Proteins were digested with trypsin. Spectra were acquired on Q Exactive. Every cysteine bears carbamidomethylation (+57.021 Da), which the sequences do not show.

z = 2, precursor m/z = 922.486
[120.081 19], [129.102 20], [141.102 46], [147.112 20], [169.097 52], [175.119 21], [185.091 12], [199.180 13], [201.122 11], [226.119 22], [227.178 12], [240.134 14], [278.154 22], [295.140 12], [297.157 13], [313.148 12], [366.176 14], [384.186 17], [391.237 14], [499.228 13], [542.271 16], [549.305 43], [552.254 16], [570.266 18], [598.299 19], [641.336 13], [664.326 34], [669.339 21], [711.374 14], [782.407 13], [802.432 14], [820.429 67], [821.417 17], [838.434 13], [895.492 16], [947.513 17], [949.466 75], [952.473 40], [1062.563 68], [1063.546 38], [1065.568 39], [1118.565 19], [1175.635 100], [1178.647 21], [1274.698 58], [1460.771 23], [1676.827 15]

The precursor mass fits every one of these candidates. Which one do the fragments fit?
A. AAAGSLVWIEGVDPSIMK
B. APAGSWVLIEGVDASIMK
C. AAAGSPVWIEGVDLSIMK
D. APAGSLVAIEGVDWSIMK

Answer: B

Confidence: near certain, 99%
Peak assignments: y(1) at 147.112, y(2) at 278.154, y(3) at 391.237, y(5) at 549.305, y(6) at 664.326, y(8) at 820.429, y(9) at 949.466, y(10) at 1062.563, y(11) at 1175.635, y(12) at 1274.698, y(13) at 1460.771, y(16)²⁺ at 838.434, b(2) at 169.097, b(3) at 240.134, b(4) at 297.157, b(5) at 384.186, b(6) at 570.266, b(7) at 669.339, b(8) at 782.407, b(9) at 895.492, y(1)-H2O at 129.102, b(5)-H2O at 366.176, b(6)-H2O at 552.254, b(11)-H2O at 1063.546, a(2) at 141.102, a(6) at 542.271, a(7) at 641.336, internal-SI at 201.122, internal-PAG at 226.119, internal-PAGS at 313.148, internal-PAGSW at 499.228, internal-PAGSWV at 598.299